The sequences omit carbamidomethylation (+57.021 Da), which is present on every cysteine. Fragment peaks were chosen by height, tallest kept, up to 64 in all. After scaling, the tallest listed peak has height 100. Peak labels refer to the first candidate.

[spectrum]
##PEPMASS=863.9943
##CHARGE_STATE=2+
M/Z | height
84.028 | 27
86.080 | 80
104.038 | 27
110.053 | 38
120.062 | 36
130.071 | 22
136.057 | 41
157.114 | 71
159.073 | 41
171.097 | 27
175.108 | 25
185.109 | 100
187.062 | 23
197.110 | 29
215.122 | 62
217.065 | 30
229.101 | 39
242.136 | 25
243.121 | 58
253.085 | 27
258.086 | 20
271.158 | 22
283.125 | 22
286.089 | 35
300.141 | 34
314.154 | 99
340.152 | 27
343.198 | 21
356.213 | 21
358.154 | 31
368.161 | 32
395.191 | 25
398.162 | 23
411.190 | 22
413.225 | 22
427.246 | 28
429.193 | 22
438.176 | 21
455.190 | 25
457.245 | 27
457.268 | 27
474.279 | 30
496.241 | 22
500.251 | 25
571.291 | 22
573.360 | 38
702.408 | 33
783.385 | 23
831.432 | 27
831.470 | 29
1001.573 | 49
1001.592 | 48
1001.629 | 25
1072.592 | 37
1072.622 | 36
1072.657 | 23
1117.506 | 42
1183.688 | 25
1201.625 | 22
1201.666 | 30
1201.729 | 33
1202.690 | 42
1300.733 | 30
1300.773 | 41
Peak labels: y3+ 474.279, y4+ 573.360, y6+ 831.432, y9+ 1072.592, y10+ 1201.625
Match: ALEIVEAGIEEVWIR (prob. 0.90)
Molecular formula: C79H127N19O24; Calculated monoisotopic mass: 1725.9301 Da; Matched intensity: 7%; Bonds covered: 5 of 14; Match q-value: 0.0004; Source protein: DNA-directed RNA polymerase subunit beta' (rpoC, P37871); Position in protein: 873-887; Precursor neutral mass: 1725.974 Da

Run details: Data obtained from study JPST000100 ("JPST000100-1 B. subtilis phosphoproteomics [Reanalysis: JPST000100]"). The sample analysed here came from Bacillus subtilis. Recorded for this sample: extract: phosphopeptide enrichment. Protein cleavage by trypsin. Instrument = TripleTOF 5600.